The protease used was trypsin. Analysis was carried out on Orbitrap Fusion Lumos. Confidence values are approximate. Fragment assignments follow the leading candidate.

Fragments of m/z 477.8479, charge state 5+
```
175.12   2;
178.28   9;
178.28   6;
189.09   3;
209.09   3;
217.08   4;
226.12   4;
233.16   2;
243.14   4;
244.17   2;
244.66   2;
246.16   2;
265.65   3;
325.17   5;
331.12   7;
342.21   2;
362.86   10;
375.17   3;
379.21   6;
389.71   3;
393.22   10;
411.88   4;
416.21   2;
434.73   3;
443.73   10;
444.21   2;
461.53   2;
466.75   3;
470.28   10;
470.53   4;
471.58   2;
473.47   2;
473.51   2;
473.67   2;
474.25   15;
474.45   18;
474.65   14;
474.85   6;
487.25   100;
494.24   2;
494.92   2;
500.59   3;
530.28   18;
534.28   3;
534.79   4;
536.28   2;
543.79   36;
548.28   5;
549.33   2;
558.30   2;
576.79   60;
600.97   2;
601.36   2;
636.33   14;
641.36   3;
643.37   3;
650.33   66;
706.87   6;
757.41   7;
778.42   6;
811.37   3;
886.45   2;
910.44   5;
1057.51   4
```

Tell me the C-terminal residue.
Arginine, symbol R.

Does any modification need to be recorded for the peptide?
No modification to report.

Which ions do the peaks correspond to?
175.12 y1 +R, 246.16 y2 +A, 393.22 y3 +F, 530.28 y4 +H, 265.65 y4^2, 643.37 y5 +I, 757.41 y6 +N, 379.21 y6^2, 886.45 y7 +E, 443.73 y7^2, 487.25 y8^2 +S, 325.17 y8^3, 543.79 y9^2 +L, 362.86 y9^3, 411.88 y10^3 +F, 243.14 b2 +NK, 342.21 b3 +V, 641.36 b6 +DAI, 778.42 b7 +H, 389.71 b7^2, 466.75 b9^2 +PG, 548.28 b10^2 +Y, 576.79 b11^2 +G, 650.33 b12^2 +F, 706.87 b13^2 +L, 471.58 b13^3, 500.59 b14^3 +S, 434.73 y7-H2O^2, 534.79 y9-H2O^2, 226.12 b2-NH3, 474.25 precursor-H2O^5, 474.45 precursor-NH3^5, 189.09 int. SE-CO, 217.08 int. SE, 331.12 int. SEN, 375.17 int. PGYG, 444.21 int. LSEN, 494.24 int. ENIH, 474.65 precursor-NH3^5 13C, 474.85 precursor-NH3^5 13C2

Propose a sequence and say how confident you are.
NKVDAIHPGYGFLSENIHFAR, probability 99%